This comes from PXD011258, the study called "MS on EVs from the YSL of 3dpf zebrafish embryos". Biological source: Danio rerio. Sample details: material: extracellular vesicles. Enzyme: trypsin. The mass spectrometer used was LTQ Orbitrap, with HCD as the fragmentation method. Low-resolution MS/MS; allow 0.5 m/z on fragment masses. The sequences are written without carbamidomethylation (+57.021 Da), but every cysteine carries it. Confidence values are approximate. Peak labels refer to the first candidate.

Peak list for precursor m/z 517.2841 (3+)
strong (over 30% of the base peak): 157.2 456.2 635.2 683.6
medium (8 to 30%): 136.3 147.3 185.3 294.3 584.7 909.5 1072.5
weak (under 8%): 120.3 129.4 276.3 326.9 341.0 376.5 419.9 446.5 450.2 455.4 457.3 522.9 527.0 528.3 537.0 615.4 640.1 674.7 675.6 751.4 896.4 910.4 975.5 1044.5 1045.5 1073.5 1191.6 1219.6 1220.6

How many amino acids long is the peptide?
Residue count: 14.

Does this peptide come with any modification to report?
The answer is no.

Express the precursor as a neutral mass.
It is 1548.830 Da, since (m/z − 1.00728) × 3 gives that value.

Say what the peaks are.
y12(2+)	683.6
y12(3+)	456.2
y11(2+)	635.2
a2	157.2
y10(2+)	584.7
Imm-Y	136.3
b2	185.3
y1	147.3
y2	294.3
Imm-F	120.3
y9(2+)	527.0
y1-18	129.4
y12-18(2+)	674.7
b7(2+)	376.5
y5	615.4
y8	896.4
y4	528.3
y2-18	276.3
b7	751.4

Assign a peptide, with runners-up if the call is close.
ALPTDRPLASAYFK
Chance of being right: 0.99

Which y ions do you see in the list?
y1, y2, y4, y5, y8, y9, y10, y11 and y12.